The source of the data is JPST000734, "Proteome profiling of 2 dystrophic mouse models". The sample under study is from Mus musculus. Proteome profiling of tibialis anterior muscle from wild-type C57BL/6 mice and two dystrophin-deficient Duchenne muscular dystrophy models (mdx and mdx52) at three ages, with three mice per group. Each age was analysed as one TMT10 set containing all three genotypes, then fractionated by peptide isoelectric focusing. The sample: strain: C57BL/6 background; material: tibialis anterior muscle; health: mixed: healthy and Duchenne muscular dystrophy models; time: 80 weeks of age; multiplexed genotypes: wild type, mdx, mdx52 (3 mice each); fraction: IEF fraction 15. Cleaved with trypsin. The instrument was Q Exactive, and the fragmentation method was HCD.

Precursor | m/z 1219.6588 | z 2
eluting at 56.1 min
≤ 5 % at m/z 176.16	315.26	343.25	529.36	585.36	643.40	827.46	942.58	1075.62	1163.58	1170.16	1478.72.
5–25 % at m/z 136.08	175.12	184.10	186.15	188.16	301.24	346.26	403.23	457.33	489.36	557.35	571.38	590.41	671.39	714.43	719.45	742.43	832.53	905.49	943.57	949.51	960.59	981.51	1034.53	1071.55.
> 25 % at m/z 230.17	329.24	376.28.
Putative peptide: [+229.1629]-VK[+100.0160]NAYEESLDQLETLK[+229.1629] (prob. 90%)
Modified residues: a TMT 6/10/11-plex tag on the N-terminus, succinylation on K2 and a TMT 6/10/11-plex tag on K16; Molecular formula: C102[13C]8H178N22[15N]2O37; Theoretical neutral mass: 2437.2994 Da; Share of listed intensity explained: 76%; Bonds covered: 14 of 15; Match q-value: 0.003; Source protein: Myosin-4 (Myh4, Q5SX39); Residues: 1488-1503; Protein's organism: Mus musculus; Observed mass: 2437.303 Da; Stretches of unproven order: S8-L9
Fragment annotation:
376.28  y1
489.36  y2
590.41  y3
719.45  y4
832.53  y5
960.59  y6
1075.62  y7
329.24  b1
557.35  b2
671.39  b3
742.43  b4
905.49  b5
1034.53  b6
1163.58  b7
1478.72  b10
942.58  y6-H2O
943.57  y6-NH3
301.24  a1
529.36  a2
643.40  a3
714.43  a4
136.08  imm. Y
230.17  whole tag